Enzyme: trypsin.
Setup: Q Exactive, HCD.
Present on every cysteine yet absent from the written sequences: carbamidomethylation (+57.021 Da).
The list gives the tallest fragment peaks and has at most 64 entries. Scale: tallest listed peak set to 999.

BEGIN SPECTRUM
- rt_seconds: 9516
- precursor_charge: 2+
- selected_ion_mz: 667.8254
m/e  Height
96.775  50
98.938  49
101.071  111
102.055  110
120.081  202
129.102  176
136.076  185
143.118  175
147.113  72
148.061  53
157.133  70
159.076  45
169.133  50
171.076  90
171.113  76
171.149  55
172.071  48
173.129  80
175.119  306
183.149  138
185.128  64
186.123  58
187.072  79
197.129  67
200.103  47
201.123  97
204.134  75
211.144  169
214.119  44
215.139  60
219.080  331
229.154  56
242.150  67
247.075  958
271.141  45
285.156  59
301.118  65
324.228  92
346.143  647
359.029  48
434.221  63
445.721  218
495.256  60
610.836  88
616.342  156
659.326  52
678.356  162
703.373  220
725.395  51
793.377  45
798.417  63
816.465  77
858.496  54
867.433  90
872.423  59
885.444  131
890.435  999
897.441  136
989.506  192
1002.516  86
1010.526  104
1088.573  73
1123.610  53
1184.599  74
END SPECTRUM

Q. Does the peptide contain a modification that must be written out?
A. No, nothing to report.

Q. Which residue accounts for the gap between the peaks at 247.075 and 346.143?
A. The peaks are 99.068 apart, matching valine (V) with residue mass 99.068.

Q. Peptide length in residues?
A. Length: 11 residues.

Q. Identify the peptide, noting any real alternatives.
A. DMVVPDQFIDR
Confidence in the match: almost certain

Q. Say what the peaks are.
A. 101.071: Q immonium, 120.081: F immonium, 169.133: internal VP-CO, 175.119: y1, 197.129: internal VP, 219.080: a2, 247.075: b2, 346.143: b3, 445.721: y7++, 495.256: y8++, 678.356: y5, 793.377: y6, 872.423: y7-H2O, 890.435: y7, 989.506: y8, 1088.573: y9

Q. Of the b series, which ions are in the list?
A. b2 and b3.

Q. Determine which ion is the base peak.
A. The peak at m/z 890.435 is assigned to y7, which represents the last 7 residues (PDQFIDR), charge 1+.